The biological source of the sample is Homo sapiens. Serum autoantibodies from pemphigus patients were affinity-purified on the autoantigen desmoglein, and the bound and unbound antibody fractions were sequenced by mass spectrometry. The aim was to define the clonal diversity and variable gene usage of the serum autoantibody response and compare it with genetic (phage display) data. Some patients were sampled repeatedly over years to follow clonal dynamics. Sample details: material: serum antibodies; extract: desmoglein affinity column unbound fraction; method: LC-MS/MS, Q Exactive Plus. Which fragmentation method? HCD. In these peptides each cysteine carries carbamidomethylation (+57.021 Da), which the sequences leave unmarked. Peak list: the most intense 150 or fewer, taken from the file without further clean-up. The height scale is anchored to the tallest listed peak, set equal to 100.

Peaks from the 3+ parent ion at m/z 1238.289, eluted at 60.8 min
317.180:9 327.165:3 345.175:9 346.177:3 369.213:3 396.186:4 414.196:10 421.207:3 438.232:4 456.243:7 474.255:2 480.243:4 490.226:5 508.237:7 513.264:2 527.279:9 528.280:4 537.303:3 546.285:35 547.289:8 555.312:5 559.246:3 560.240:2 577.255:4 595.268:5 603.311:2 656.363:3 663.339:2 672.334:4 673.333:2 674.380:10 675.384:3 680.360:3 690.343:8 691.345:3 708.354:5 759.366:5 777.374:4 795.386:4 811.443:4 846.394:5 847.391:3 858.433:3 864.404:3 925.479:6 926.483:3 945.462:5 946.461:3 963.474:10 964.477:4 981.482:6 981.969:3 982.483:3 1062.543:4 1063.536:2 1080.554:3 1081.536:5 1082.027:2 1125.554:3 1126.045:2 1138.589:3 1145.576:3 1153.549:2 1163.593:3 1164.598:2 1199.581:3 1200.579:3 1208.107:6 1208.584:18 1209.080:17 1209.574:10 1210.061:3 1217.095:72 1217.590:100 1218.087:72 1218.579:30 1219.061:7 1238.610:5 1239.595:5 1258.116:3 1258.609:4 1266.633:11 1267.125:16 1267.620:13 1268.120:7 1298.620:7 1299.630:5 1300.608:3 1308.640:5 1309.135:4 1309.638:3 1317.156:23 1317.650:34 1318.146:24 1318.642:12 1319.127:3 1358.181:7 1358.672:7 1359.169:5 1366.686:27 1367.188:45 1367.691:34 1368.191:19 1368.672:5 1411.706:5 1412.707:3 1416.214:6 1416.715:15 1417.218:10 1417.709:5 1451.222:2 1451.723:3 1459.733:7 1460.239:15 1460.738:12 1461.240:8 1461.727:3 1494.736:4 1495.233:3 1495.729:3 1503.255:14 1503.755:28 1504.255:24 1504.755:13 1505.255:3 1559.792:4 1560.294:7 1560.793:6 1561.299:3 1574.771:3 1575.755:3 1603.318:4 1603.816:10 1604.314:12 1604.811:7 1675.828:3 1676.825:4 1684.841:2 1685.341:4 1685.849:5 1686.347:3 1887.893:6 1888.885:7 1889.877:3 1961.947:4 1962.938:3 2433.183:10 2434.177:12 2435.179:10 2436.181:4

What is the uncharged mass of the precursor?
Taking the proton mass 1.00728 off the m/z and then multiplying by 3 gives 3711.845 Da.

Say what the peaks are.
{"1217.590": "y22²⁺ M+1", "1217.095": "y22²⁺", "1218.087": "y22²⁺ M+2", "1367.188": "y25²⁺ M+1", "546.285": "y5", "1367.691": "y25²⁺ M+2", "1317.650": "y24²⁺ M+1", "1218.579": "y22²⁺ M+3", "1503.755": "y28²⁺ M+1", "1366.686": "y25²⁺", "1504.255": "y28²⁺ M+2", "1318.146": "y24²⁺ M+2", "1317.156": "y24²⁺", "1368.191": "y25²⁺ M+3", "1208.584": "y22-NH3²⁺", "1209.080": "y22-NH3²⁺ M+1", "1267.125": "y23²⁺ M+1", "1460.239": "y27²⁺ M+1", "1416.715": "y26²⁺ M+1", "1503.255": "y28²⁺", "1504.755": "y28²⁺ M+3", "1267.620": "y23²⁺ M+2", "1318.642": "y24²⁺ M+3", "2434.177": "y22 M+1", "1460.738": "y27²⁺ M+2", "1604.314": "y30²⁺ M+2", "1266.633": "y23²⁺", "1603.816": "y30²⁺ M+1", "674.380": "y6", "1209.574": "y22-NH3²⁺ M+2", "963.474": "b10-H2O", "1417.218": "y26²⁺ M+2", "2435.179": "y22 M+2", "2433.183": "y22", "317.180": "a4", "345.175": "b4", "690.343": "b7-H2O", "547.289": "y5 M+1", "1461.240": "y27²⁺ M+3", "1560.294": "y29²⁺ M+1", "508.237": "b5", "1358.672": "y25-NH3²⁺ M+1", "1268.120": "y23²⁺ M+3", "1358.181": "y25-NH3²⁺", "1459.733": "y27²⁺", "1298.620": "y11", "1604.811": "y30²⁺ M+3", "1888.885": "y16-NH3 M+1", "981.482": "b10", "1416.214": "y26²⁺", "1208.107": "y22-H2O²⁺", "925.479": "y8", "1887.893": "y16-NH3", "1560.793": "y29²⁺ M+2", "1359.169": "y25-NH3²⁺ M+2", "1417.709": "y26²⁺ M+3", "708.354": "b7", "1299.630": "y11 M+1", "595.268": "b6", "1685.849": "y31²⁺ M+2", "490.226": "b5-H2O", "1308.640": "y24-NH3²⁺", "1081.536": "y19²⁺", "1411.706": "y12", "1685.341": "y31²⁺ M+1", "577.255": "b6-H2O", "1676.825": "y14 M+1", "1603.318": "y30²⁺", "1309.135": "y24-NH3²⁺ M+1", "964.477": "b10-H2O M+1", "1961.947": "y17", "777.374": "b8-H2O", "2436.181": "y22 M+3", "795.386": "b8", "480.243": "a5", "1062.543": "b11-H2O", "1494.736": "y28-NH3²⁺", "1258.609": "y23-NH3²⁺ M+1", "811.443": "y7", "1559.792": "y29²⁺", "680.360": "a7", "1495.729": "y28-NH3²⁺ M+2", "1138.589": "y10", "1309.638": "y24-NH3²⁺ M+2", "1675.828": "y14", "675.384": "y6 M+1", "346.177": "b4 M+1", "1574.771": "y13", "1962.938": "y17 M+1", "864.404": "b9-H2O", "327.165": "b4-H2O", "926.483": "y8 M+1", "1495.233": "y28-NH3²⁺ M+1", "982.483": "b10 M+1", "1889.877": "y16-NH3 M+2", "1412.707": "y12 M+1", "1451.723": "y27-NH3²⁺ M+1", "1163.593": "b12-H2O", "1080.554": "b11", "1258.116": "y23-NH3²⁺", "1561.299": "y29²⁺ M+3", "1575.755": "b30-NH3²⁺", "421.207": "int(SGLY)", "691.345": "b7-H2O M+1", "1686.347": "y31²⁺ M+3", "656.363": "y6-H2O", "1684.841": "y31²⁺", "1164.598": "b12-H2O M+1", "1451.222": "y27-NH3²⁺"}

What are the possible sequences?
SSGLYSLSSVVTVPSSSLGTQTYICNVNHKPSNTK
ID confidence: confident

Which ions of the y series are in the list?
y5, y6, y7, y8, y10, y11, y12, y13, y14, y17, y19, y22, y23, y24, y25, y26, y27, y28, y29, y30 and y31.

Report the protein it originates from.
Immunoglobulin gamma-1 heavy chain (P0DOX5), residues 178 to 212; it is shared, with other genes numbering 1.

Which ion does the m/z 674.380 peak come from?
The ion at m/z 674.380 is y6, corresponding to the last 6 residues (KPSNTK), charge 1+.